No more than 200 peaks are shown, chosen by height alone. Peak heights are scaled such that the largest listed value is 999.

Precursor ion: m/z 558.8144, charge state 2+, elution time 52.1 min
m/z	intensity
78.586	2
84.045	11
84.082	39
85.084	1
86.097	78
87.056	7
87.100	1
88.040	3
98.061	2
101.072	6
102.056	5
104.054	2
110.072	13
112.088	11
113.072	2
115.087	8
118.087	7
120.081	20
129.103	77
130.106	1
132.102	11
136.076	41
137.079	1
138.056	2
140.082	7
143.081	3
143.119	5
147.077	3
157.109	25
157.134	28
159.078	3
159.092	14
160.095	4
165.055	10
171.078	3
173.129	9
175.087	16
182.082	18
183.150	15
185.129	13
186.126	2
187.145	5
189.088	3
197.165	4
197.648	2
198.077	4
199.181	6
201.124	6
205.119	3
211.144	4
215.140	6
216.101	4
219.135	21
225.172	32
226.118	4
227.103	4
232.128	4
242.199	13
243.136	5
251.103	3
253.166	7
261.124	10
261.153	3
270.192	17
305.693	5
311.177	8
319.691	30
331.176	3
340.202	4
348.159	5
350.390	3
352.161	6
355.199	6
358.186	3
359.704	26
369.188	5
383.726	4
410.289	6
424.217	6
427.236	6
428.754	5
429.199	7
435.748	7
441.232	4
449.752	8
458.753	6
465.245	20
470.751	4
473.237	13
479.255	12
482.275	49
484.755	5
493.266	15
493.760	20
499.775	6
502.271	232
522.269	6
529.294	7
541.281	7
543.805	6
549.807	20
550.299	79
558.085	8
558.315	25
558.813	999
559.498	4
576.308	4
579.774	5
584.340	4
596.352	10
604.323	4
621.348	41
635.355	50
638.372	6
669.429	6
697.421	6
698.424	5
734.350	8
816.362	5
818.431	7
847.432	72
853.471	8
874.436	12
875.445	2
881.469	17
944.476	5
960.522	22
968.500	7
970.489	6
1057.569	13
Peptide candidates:
* RIPDRPYSL - 99%
Modified residues: none | Elemental formula: C50H81N15O14 | Mass error: +4.9 ppm | Bonds covered: 6 of 8 | Source protein: LanC-like protein 2 (LANCL2, Q9NS86) | Protein positions: 409-417 | Protein's organism: Homo sapiens | Observed mass: 1115.614 Da | Order not shown by the fragments: P3-D4, P6-Y7
Explained peaks: parent^2+ = 558.813, parent-NH3^2+ = 550.299, immonium L/I = 86.097, y7 = 847.432, y5 = 635.355, b4 = 482.275, b5-NH3 = 621.348, immonium Y = 136.076, b5^2+ = 319.691, b6-NH3^2+ = 359.704, y8 = 960.522, y2 = 219.135, b4-NH3 = 465.245, parent-H2O^2+ = 549.807, b2 = 270.192, b7-NH3 = 881.469, int(IP-CO) = 183.150, b8^2+ = 493.266, a2 = 242.199, y4 = 479.255, y1 = 132.102, immonium R-NH3 = 112.088, int(PY) = 261.124, b5-NH3^2+ = 311.177, b7^2+ = 449.752, b2-NH3 = 253.166, b8-NH3 = 968.500, y7^2+ = 424.217, b5 = 638.372, y2-H2O = 201.124, b8-NH3^2+ = 484.755, int(PDR) = 369.188, int(PYS) = 348.159, int(IP) = 211.144, b7-NH3^2+ = 441.232, int(YS) = 251.103, immonium D = 88.040, immonium L/I M+1 = 87.100, immonium Y M+1 = 137.079

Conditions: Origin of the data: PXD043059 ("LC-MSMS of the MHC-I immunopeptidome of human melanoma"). The sample was prepared from Homo sapiens. Sample conditions: extract: MHC class I immunoprecipitated peptides. The workflow contained no protease digestion step. The mass spectrometer used for acquisition was orbitrap.